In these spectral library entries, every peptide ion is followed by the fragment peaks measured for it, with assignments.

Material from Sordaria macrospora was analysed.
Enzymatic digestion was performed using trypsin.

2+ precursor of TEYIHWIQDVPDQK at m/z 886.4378
129.102 (8) "y1-H2O" | 130.086 (4) "y1-NH3" | 136.076 (9) "imm Y" | 147.113 (6) "y1" | 196.684 (3) | 203.103 (6) "a2" | 213.086 (6) "b2-H2O" | 230.113 (5) | 231.097 (32) "b2" | 239.149 (5) |
240.133 (5) | 249.159 (4) | 251.150 (5) "internal IH" | 257.161 (16) "y2-H2O" | 258.143 (35) "y2-NH3" | 275.171 (33) "y2" | 296.150 (5) "internal HW-CO" | 324.145 (10) "internal HW" | 341.144 (18) "internal PDQ" | 390.199 (9) "y3" |
394.160 (33) "b3" | 414.212 (4) "internal YIH" | 437.227 (6) "internal IHW" | 469.239 (7) "y4-H2O" | 470.227 (15) "y4-NH3" | 487.250 (100) "y4" | 507.245 (5) "b4" | 543.251 (2) | 586.319 (35) "y5" | 599.288 (3) |
600.288 (6) "internal YIHW" | 616.310 (15) "a5" | 626.293 (6) "b5-H2O" | 633.315 (2) "y10 2+" | 633.818 (14) | 642.322 (2) | 644.303 (34) "b5" | 680.314 (12) | 701.341 (8) "y6" | 771.891 (2) |
779.383 (13) | 802.390 (10) "a6" | 812.375 (10) "b6-H2O" | 829.409 (8) "y7" | 830.385 (40) "b6" | 837.367 (3) | 942.491 (14) "y8" | 943.483 (24) | 957.456 (5) | 991.457 (3) |
1054.549 (9) | 1071.526 (3) "b8" | 1072.518 (6) | 1128.566 (24) "y9" | 1169.556 (3) | 1186.552 (29) "b9" | 1187.556 (33) "b9 iso1" | 1258.612 (5) | 1265.632 (24) "y10" | 1268.610 (6) |
1285.631 (12) "b10" | 1286.624 (38) | 1287.609 (2) | 1498.706 (13)
Conf.: 99%

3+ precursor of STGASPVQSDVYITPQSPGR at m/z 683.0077
143.079 (2) | 161.092 (2) "a2" | 169.133 (2) "internal PV-CO" | 171.076 (1) "b2-H2O" | 175.119 (1) "y1" | 189.087 (3) "b2" | 197.128 (1) "internal PV" | 199.179 (1) | 215.139 (1) "internal IT" | 216.098 (2) "internal QS" |
226.118 (3) "internal PQ" | 228.098 (3) "b3-H2O" | 246.106 (1) "b3" | 249.123 (4) | 249.159 (2) "internal YI-CO" | 277.118 (4) | 277.153 (1) "internal YI" | 301.838 (2) | 312.166 (1) "y3-NH3" | 313.152 (1) "internal PQS" |
317.144 (1) "b4" | 325.187 (5) "internal PVQ" | 329.192 (6) "y3" | 368.157 (1) | 371.693 (3) "y7 2+" | 386.162 (1) "b5-H2O" | 404.176 (1) "b5" | 412.220 (2) "internal SPVQ" | 416.225 (10) "y4" | 509.239 (1) |
526.268 (1) "y5-H2O" | 527.248 (9) "y5-NH3" | 544.280 (6) "y5" | 564.281 (1) | 626.313 (4) "internal PVQSDV" | 641.338 (100) "y6" | 662.335 (5) | 692.327 (1) | 698.357 (8) | 742.383 (36) "y7" |
775.417 (2) | 789.363 (2) | 790.376 (2) | 855.472 (19) "y8" | 876.426 (1) | 895.423 (1) | 930.417 (9) "b10" | 933.469 (1) | 972.474 (2) | 990.505 (12) |
993.451 (1) | 1001.499 (1) "y9-NH3" | 1011.465 (6) "b11-H2O" | 1018.522 (9) "y9" | 1019.537 (10) | 1029.487 (11) "b11" | 1089.569 (4) | 1122.494 (1) | 1139.519 (3) | 1174.539 (2) "b12-H2O" |
1192.539 (4) "b12" | 1193.552 (4) "b12 iso1" | 1320.646 (2) | 1448.734 (1)
Conf.: 99%

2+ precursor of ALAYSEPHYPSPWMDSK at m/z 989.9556
136.072 (9) | 138.055 (4) | 147.113 (9) "y1" | 157.134 (18) "a2" | 185.128 (33) "b2" | 204.087 (8) | 216.133 (5) "y2-H2O" | 234.145 (43) "y2" | 235.118 (23) "internal PH" | 256.165 (36) "b3" |
268.165 (4) | 325.187 (7) | 349.171 (18) "y3" | 383.192 (9) | 391.233 (10) "a4" | 398.184 (5) "internal PHY" | 419.228 (5) "b4" | 454.230 (13) | 480.211 (16) "y4" | 530.207 (9) "internal PWMD" |
614.255 (6) | 624.783 (4) | 672.805 (5) "y11 2+" | 673.303 (12) | 714.288 (6) "internal PSPWMD" | 763.343 (40) "y6" | 841.413 (5) | 848.356 (6) | 850.376 (5) "y7" | 851.393 (6) |
862.878 (9) | 866.394 (4) | 869.416 (19) "b8" | 898.393 (11) | 929.418 (9) "y8-H2O" | 947.431 (100) "y8" | 981.455 (11) | 1004.487 (11) "a9" | 1014.454 (5) | 1032.481 (34) "b9" |
1096.505 (4) | 1110.487 (33) "y9" | 1112.477 (12) | 1183.545 (6) | 1198.519 (6) | 1216.538 (6) | 1217.562 (10) | 1247.561 (10) | 1327.592 (8) | 1344.608 (33) "y11" |
1345.601 (87) | 1474.631 (7) | 1500.694 (7) | 1547.658 (4) | 1560.660 (5) | 1561.674 (23) | 1562.650 (6) | 1629.795 (5) | 1630.826 (8) | 1631.764 (11) |
1724.743 (8) | 1746.757 (18) | 1795.790 (8) | 1832.788 (5) "b16"
Conf.: 99%

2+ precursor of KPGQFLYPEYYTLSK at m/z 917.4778
129.102 (50) "y1-H2O" | 130.086 (15) "y1-NH3" | 136.076 (58) "imm Y" | 147.113 (27) "y1" | 209.129 (8) "b2-NH3" | 216.134 (22) "y2-H2O" | 226.155 (30) "b2" | 227.102 (9) "internal PE" | 234.145 (81) "y2" | 247.109 (6) |
265.167 (9) "b3-H2O" | 283.140 (35) "internal PGQ" | 333.156 (6) "internal GQF" | 347.228 (36) "y3" | 349.186 (11) | 390.165 (18) "internal YPE" | 394.209 (9) "b4-NH3" | 398.168 (8) | 410.171 (13) | 430.208 (17) "internal PGQF" |
448.276 (47) "y4" | 515.296 (8) | 526.261 (12) | 543.292 (16) "internal PGQFL" | 553.232 (11) "internal YPEY" | 558.306 (11) "b5" | 611.345 (24) "y5" | 621.339 (8) | 636.267 (15) | 671.394 (25) "b6" |
678.362 (7) | 689.333 (10) | 706.356 (25) "internal PGQFLY" | 735.867 (6) | 744.863 (7) | 749.353 (6) | 774.403 (21) "y6" | 834.449 (68) "b7" | 853.928 (13) | 952.501 (8) |
982.483 (10) "y8-H2O" | 986.531 (6) | 1000.501 (100) "y8" | 1060.549 (38) "b9" | 1134.540 (6) | 1156.627 (8) | 1163.557 (36) "y9" | 1223.608 (33) "b10" | 1276.650 (16) "y10" | 1293.701 (13) |
1386.667 (8) "b11" | 1387.678 (34) | 1424.706 (29) | 1458.712 (43) | 1470.720 (22) | 1487.723 (6) "b12" | 1488.730 (33) | 1552.759 (6) | 1583.812 (7) | 1601.818 (32) |
1609.800 (27) | 1688.842 (12) "y14-NH3" | 1706.845 (28) | 1816.935 (80)
Conf.: 99%

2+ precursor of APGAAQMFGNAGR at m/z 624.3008
86.097 (3) | 101.071 (2) "imm Q" | 126.427 (2) | 126.452 (3) | 126.471 (2) | 129.065 (2) "internal GA" | 133.960 (1) | 141.102 (40) "a2" | 155.081 (18) "internal PG" | 169.097 (28) "b2" |
172.108 (4) "internal AQ-CO" | 172.134 (1) | 175.119 (8) "y1" | 183.076 (1) | 195.113 (1) | 198.123 (3) "a3" | 200.103 (11) "internal AQ" | 208.109 (3) "b3-H2O" | 226.118 (82) "b3" | 232.141 (9) "y2" |
269.161 (41) "a4" | 271.139 (3) "internal AAQ" | 297.155 (66) "b4" | 301.788 (3) | 303.177 (8) "y3" | 314.182 (3) | 331.143 (2) "internal AQM" | 337.151 (9) | 340.199 (15) "a5" | 368.191 (20) "b5" |
385.218 (4) | 408.188 (8) | 417.220 (5) "y4" | 425.213 (14) "internal PGAAQ" | 431.700 (3) | 457.214 (2) "y5-NH3" | 464.588 (2) | 468.190 (3) | 474.241 (49) "y5" | 479.225 (3) "b6-NH3" |
496.251 (9) "b6" | 551.288 (3) | 556.253 (7) "internal PGAAQM" | 580.269 (4) "y12-NH3 2+" | 588.782 (94) "y12 2+" | 593.773 (7) | 601.315 (3) | 604.280 (3) "y6-NH3" | 606.783 (3) | 621.310 (88) "y6" |
627.292 (4) "b7" | 703.310 (2) | 752.349 (96) "y7" | 862.387 (5) | 863.382 (16) "y8-NH3" | 880.409 (86) "y8" | 916.402 (3) | 934.415 (4) "y9-NH3" | 951.445 (100) "y9" | 1022.490 (31) "y10" |
1062.484 (3) "y11-NH3" | 1079.503 (97) "y11" | 1176.526 (3)
Conf.: 99%

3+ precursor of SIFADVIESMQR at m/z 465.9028
102.055 (13) "imm E" | 104.053 (7) "imm M" | 110.072 (3) | 112.087 (2) "imm R-NH3" | 120.081 (44) "imm F" | 126.491 (2) | 126.506 (1) | 128.107 (4) | 136.076 (9) | 158.092 (1) "y1-NH3" |
167.090 (4) | 173.128 (71) "a2" | 175.119 (16) "y1" | 185.165 (2) "internal VI-CO" | 187.107 (5) "internal DV-CO" | 191.085 (4) | 191.118 (12) "internal FA-CO" | 201.124 (17) "b2" | 207.112 (2) | 213.160 (2) "internal VI" |
215.102 (1) "internal DV" | 215.140 (1) "internal IE-CO" | 219.113 (8) "internal FA" | 243.134 (1) "internal IE" | 261.130 (2) "y4 2+" | 261.162 (4) "internal IF" | 268.141 (2) | 282.181 (2) | 286.148 (13) "y2-NH3" | 303.176 (16) "y2" |
313.154 (3) | 330.111 (3) | 330.179 (3) "b3-H2O" | 331.164 (9) | 334.139 (42) "internal FAD" | 348.191 (7) "b3" | 397.208 (1) | 401.219 (2) "b4-H2O" | 403.163 (2) | 405.214 (11) |
417.191 (2) "y3-NH3" | 419.229 (3) "b4" | 433.210 (8) "internal FADV" | 468.252 (1) | 502.227 (3) | 504.227 (2) "y4-NH3" | 516.245 (13) "b5-H2O" | 518.297 (2) | 521.250 (69) "y4" | 534.254 (11) "b5" |
587.318 (1) | 588.296 (1) | 605.331 (4) "a6" | 606.323 (2) | 615.315 (4) "b6-H2O" | 632.282 (21) "y5-H2O" | 633.328 (4) "b6" | 650.294 (100) "y5" | 745.366 (2) "y6-H2O" | 763.380 (31) "y6" |
862.439 (3) "y7" | 867.430 (18) | 977.466 (16) "y8" | 1048.502 (3) "y9"
Conf.: 99%